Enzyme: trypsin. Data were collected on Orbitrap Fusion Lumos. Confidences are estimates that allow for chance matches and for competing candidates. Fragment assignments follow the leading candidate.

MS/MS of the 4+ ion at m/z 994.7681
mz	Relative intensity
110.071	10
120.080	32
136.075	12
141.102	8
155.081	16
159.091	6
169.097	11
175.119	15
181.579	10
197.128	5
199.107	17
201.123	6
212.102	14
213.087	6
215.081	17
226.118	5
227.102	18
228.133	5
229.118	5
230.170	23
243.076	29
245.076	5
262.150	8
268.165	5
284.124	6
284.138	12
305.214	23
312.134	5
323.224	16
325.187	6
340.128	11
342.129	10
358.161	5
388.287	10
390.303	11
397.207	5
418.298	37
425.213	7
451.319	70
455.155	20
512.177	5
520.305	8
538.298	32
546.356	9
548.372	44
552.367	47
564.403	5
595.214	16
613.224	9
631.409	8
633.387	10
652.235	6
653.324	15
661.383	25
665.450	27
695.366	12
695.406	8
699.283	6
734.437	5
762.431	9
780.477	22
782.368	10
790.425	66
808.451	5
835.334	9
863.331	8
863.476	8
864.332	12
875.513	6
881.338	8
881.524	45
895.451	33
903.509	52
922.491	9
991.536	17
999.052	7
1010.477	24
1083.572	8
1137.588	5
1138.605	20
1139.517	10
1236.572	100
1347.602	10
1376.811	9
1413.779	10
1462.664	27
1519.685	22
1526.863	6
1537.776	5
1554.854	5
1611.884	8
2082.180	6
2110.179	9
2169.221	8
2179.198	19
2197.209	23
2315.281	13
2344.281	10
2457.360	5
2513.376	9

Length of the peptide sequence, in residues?
Residue count: 33.

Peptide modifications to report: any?
Yes. What should be reported: a TMTpro tag on the N-terminus.

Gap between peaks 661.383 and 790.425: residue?
A difference of 129.042 is observed; it matches glutamate (E), residue mass 129.043.

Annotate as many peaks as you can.
120.080 (immonium F) | 136.075 (immonium Y) | 141.102 (int. PA-CO) | 155.081 (int. GP) | 169.097 (int. PA) | 175.119 (y1) | 199.107 (int. PE-CO) | 201.123 (int. LS) | 226.118 (int. PQ) | 227.102 (int. PE) | 229.118 (int. DL) | 245.076 (int. DE) | 262.150 (y2) | 268.165 (int. LGP) | 284.124 (int. GPE) | 305.214 (whole tag) | 342.129 (int. PED) | 358.161 (int. DEI) | 390.303 (a1) | 397.207 (int. LGPE) | 418.298 (b1) | 425.213 (y3) | 538.298 (y4) | 546.356 (b2) | 633.387 (a3) | 653.324 (y5) | 661.383 (b3) | 699.283 (int. PEDLED) | 762.431 (a4) | 782.368 (y6) | 790.425 (b4) | 875.513 (a5) | 895.451 (y7) | 903.509 (b5) | 999.052 (b16++) | 1010.477 (y8) | 1139.517 (y9) | 1236.572 (y10) | 1347.602 (y11-H2O) | 1462.664 (y12) | 1519.685 (y13) | 2082.180 (a17) | 2110.179 (b17) | 2169.221 (a18) | 2179.198 (b18-H2O) | 2197.209 (b18) | 2344.281 (b19) | 2457.360 (b20)

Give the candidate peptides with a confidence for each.
1. [TMTpro]-IQDEIPALSVSRPQTGLSFLGPEPEDLEDLYSR (near certain)